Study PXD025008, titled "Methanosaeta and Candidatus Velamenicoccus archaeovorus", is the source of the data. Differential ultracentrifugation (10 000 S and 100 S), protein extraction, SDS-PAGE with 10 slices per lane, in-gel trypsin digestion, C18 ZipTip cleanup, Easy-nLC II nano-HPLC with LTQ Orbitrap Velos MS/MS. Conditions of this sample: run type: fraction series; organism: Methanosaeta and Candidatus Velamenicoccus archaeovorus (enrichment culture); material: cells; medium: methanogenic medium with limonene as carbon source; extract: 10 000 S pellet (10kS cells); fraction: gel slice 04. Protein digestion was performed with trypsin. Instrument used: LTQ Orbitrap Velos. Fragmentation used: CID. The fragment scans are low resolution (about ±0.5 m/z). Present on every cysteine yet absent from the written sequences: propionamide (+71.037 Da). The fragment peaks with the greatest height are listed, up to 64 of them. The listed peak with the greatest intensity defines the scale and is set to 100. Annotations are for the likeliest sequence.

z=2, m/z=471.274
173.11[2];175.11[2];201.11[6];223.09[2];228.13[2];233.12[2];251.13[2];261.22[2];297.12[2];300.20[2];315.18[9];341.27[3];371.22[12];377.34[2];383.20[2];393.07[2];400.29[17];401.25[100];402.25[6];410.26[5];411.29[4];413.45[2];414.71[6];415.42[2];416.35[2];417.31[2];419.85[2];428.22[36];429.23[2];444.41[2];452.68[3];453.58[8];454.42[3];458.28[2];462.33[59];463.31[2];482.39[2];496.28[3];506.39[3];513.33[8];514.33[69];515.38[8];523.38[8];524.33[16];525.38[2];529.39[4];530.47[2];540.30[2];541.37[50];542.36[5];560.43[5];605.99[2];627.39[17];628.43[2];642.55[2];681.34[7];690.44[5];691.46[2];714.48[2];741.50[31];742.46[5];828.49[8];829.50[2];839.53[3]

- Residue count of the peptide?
  Length: 8 residues.

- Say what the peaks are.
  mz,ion
175.11,y1
401.25,y3
514.33,y4
627.39,y5
741.50,y6
371.22,y6++
828.49,y7
201.11,b2
315.18,b3
428.22,b4
541.37,b5
496.28,y4-H2O
297.12,b3-H2O
410.26,b4-H2O
523.38,b5-H2O
524.33,b5-NH3
173.11,a2
400.29,a4
513.33,a5
462.33,parent-H2O++
402.25,y3 isotope
429.23,b4 isotope
515.38,y4 isotope
525.38,b5-NH3 isotope
542.36,b5 isotope
628.43,y5 isotope
742.46,y6 isotope
829.50,y7 isotope

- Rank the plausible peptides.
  {"LSNLLPER": "99%"}